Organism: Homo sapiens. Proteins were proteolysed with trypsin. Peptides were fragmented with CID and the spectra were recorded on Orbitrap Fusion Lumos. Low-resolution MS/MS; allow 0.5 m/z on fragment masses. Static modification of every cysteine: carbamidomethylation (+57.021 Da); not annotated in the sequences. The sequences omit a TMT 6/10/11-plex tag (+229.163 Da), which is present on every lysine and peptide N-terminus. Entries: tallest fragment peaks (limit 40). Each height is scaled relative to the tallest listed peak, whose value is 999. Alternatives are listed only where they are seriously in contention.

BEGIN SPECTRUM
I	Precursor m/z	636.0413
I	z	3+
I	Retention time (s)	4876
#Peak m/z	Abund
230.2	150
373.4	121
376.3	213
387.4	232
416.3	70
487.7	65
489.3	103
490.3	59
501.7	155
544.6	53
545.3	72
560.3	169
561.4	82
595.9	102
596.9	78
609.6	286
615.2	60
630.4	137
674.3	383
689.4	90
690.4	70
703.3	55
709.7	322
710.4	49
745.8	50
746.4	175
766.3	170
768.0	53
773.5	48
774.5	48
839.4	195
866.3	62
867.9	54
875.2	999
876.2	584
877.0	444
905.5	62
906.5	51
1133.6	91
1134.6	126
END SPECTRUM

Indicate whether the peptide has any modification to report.
No.

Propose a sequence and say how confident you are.
WKPMSEEAIK (firm)

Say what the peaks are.
376.3 y1 +K
489.3 y2 +I
560.3 y3 +A
689.4 y4 +E
905.5 y6 +SE
1133.6 y8 +PM
746.4 y9^2+ +K
416.3 b1 +W
773.5 b2 +K
387.4 b2^2+
501.7 b4^2+ +PM
545.3 b5^2+ +S
609.6 b6^2+ +E
674.3 b7^2+ +E
709.7 b8^2+ +A
766.3 b9^2+ +I
561.4 y3 M+1

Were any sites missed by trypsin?
None.